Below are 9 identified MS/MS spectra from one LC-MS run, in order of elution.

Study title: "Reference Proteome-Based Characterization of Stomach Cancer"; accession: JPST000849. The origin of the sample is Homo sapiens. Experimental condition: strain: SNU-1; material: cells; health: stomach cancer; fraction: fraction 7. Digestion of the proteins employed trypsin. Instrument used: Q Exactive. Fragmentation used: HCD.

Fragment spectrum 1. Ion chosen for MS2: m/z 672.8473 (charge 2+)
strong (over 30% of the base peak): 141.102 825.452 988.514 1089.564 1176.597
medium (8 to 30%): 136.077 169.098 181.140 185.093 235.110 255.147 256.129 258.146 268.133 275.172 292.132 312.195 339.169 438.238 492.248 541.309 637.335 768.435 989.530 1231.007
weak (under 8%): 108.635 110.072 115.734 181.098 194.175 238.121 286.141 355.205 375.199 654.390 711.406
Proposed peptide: APSTYGGGLSVSSR[+6.0201] [0.99]
Mods: a heavy SILAC label on R14 | Molecular formula: C50[13C]6H91N17O21 | Explained intensity: 75% | Organism: Homo sapiens
Fragment assignments:
  825.452 y9
  988.514 y10
  1176.597 y12
  141.102 a2
  1089.564 y11
  637.335 y13²⁺
  169.098 b2
  136.077 imm Y
  768.435 y8
  268.133 int. PST-H2O
  339.169 b4-H2O
  541.309 y5
  256.129 b3
  258.146 int. GLS
  185.093 int. PS
  181.140 y1
  711.406 y7
  238.121 b3-H2O
  654.390 y6
  355.205 y3
  286.141 int. PST

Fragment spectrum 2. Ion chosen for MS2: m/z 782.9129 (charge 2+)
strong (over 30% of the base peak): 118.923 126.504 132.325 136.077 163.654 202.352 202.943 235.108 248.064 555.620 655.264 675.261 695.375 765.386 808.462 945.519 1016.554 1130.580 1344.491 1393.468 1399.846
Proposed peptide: YASINAHLGIEQSR[+6.0201] [0.90]
Mods: a heavy SILAC label on R14 | Molecular formula: C61[13C]6H107N21O22 | Explained intensity: 41%
Fragment assignments:
  808.462 y7
  695.375 y6
  1016.554 y9
  945.519 y8
  235.108 b2
  1130.580 y10
  136.077 imm Y

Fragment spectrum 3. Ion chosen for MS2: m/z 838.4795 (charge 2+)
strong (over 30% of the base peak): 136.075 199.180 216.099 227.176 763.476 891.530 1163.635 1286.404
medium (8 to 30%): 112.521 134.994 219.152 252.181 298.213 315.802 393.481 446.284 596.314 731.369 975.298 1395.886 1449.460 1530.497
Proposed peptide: LLASQGSQGAPLLSTPK[+8.0142] [0.90]
Mods: a heavy SILAC label on K17 | Molecular formula: C67[13C]6H126N18[15N]2O24 | Explained intensity: 58% | Organism: Homo sapiens
Fragment assignments:
  199.180 a2
  1163.635 y12
  227.176 b2
  763.476 y7
  891.530 y9
  216.099 int. SQ
  252.181 y2
  298.213 b3

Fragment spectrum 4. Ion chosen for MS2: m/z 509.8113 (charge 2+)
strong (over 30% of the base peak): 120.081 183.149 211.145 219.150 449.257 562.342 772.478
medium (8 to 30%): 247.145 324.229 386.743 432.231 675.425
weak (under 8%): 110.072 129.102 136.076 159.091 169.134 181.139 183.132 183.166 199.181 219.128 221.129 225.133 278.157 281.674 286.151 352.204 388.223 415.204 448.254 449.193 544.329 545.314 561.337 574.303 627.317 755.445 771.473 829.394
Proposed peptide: FVPLLPGNR[+6.0201] [0.99]
Mods: a heavy SILAC label on R9 | Molecular formula: C42[13C]6H77N13O11 | Explained intensity: 94% | Organism: Homo sapiens
Fragment assignments:
  449.257 y4
  211.145 int. PL
  772.478 y7
  562.342 y5
  183.149 int. PL-CO
  120.081 imm F
  219.150 a2
  386.743 y7²⁺
  675.425 y6
  324.229 int. PLL
  432.231 y4-NH3
  247.145 b2
  181.139 y1
  225.133 y4²⁺
  545.314 y5-NH3
  281.674 y5²⁺
  352.204 y3
  755.445 y7-NH3
  278.157 y2-NH3

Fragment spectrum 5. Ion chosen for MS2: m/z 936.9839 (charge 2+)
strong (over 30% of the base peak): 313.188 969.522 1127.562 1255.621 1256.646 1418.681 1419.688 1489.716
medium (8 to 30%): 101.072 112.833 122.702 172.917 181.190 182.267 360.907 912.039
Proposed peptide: ALQAAYGASAPSMTSATLR[+6.0201] [0.90]
Mods: a heavy SILAC label on R19 | Molecular formula: C73[13C]6H131N23O27S | Explained intensity: 45% | Organism: Homo sapiens
Fragment assignments:
  1419.688 y14 13C
  1255.621 y13
  1418.681 y14
  1127.562 y11
  1489.716 y15

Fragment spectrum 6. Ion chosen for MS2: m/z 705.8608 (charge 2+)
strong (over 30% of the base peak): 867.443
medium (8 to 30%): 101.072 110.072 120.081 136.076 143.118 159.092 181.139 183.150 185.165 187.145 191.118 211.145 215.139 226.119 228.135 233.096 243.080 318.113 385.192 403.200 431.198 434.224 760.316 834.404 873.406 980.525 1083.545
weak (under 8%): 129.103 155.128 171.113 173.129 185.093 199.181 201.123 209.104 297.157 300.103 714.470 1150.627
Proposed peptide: EMGIIPSWGGTTR[+6.0201] [0.85]; else none of these [0.15]
Mods: a heavy SILAC label on R13 | Molecular formula: C55[13C]6H97N17O19S | Explained intensity: 40% | Organism: Homo sapiens
Fragment assignments:
  867.443 y8
  980.525 y9
  318.113 b3
  181.139 y1
  403.200 a4
  159.092 imm W
  243.080 b2-H2O
  233.096 a2
  431.198 b4
  434.224 y8²⁺
  1150.627 y11
  300.103 b3-H2O

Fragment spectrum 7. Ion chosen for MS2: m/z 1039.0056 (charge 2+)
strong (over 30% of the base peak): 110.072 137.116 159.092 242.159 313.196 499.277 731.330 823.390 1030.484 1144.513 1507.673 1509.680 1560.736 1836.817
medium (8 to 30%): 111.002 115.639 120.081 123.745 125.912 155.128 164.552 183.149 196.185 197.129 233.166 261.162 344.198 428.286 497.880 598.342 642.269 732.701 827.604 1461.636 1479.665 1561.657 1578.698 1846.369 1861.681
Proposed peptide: LFTAHNNMTNYATVWASK[+8.0142] [0.90]
Mods: a heavy SILAC label on K18 | Molecular formula: C87[13C]6H137N23[15N]2O27S | Explained intensity: 58% | Organism: Homo sapiens
Fragment assignments:
  499.277 y4
  242.159 y2
  159.092 imm W
  1030.484 b9
  313.196 y3
  731.330 b13-H2O²⁺
  1560.736 b14-H2O
  1144.513 b10
  137.116 y1-H2O
  110.072 imm H
  155.128 y1
  233.166 a2
  1479.665 b13
  1461.636 b13-H2O
  120.081 imm F
  598.342 y5
  344.198 b3-H2O
  261.162 b2

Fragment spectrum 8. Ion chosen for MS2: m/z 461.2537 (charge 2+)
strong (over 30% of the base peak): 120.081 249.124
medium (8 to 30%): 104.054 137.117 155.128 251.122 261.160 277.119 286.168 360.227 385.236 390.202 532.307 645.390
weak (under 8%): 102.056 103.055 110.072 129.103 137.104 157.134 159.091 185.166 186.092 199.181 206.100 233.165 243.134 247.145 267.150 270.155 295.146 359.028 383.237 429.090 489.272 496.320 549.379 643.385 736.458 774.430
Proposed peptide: FELFVMK[+8.0142] [0.99]
Mods: a heavy SILAC label on K7 | Molecular formula: C39[13C]6H68N6[15N]2O10S | Explained intensity: 77% | Organism: Homo sapiens
Fragment assignments:
  120.081 imm F
  249.124 a2
  286.168 y2
  645.390 y5
  261.160 int. LF
  277.119 b2
  104.054 imm M
  155.128 y1
  390.202 b3
  360.227 int. LFV
  137.117 y1-H2O
  385.236 y3
  532.307 y4
  774.430 y6
  233.165 int. LF-CO
  102.056 imm E
  243.134 int. EL
  247.145 int. FV
  489.272 int. ELFV

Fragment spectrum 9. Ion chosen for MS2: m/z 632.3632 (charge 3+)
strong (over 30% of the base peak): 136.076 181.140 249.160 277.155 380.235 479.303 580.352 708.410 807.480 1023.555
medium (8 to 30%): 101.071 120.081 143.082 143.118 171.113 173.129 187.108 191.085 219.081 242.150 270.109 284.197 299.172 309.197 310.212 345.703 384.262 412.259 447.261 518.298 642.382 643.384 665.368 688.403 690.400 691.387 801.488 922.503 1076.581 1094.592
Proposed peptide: LYIGLAGLATDVQTVAQR[+6.0201] [0.99]
Mods: a heavy SILAC label on R18 | Molecular formula: C78[13C]6H141N23O26 | Explained intensity: 84% | Organism: Homo sapiens
Fragment assignments:
  580.352 y5
  249.160 a2
  708.410 y6
  277.155 b2
  380.235 y3
  136.076 imm Y
  479.303 y4
  181.140 y1
  1023.555 y9
  807.480 y7
  1094.592 y10
  922.503 y8
  688.403 b7
  171.113 int. IG
  242.150 int. GLA
  143.118 int. IG-CO
  691.387 y6-NH3
  345.703 y6-H2O²⁺
  309.197 y2
  447.261 b4
  101.071 imm Q
  690.400 y6-H2O
  284.197 int. IGL
  1076.581 y10-H2O
  299.172 int. VAQ
  801.488 b8